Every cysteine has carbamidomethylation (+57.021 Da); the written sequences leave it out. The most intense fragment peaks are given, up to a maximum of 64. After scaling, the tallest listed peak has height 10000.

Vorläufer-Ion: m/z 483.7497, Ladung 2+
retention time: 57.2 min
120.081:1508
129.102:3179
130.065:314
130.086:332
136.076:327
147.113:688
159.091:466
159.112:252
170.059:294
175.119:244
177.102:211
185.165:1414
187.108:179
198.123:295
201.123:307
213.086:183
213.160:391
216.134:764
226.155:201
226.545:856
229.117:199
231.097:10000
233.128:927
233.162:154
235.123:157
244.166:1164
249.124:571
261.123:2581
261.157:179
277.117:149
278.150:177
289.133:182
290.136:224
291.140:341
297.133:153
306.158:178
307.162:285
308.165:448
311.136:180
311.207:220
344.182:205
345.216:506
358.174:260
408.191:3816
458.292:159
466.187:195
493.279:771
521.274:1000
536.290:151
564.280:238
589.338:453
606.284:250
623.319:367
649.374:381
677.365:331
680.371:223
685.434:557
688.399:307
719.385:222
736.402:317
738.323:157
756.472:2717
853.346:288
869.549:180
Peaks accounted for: none
Candidate peptides: unassigned
Observed mass: 965.485 Da

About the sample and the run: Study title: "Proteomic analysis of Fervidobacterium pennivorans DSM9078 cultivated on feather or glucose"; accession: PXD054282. In terms of species, the sample is from Fervidobacterium pennivorans DSM 9078. Experimental condition: strain: DSM 9078; genome: CP003260. The protease used was trypsin. Spectra were acquired on Orbitrap Exploris 480.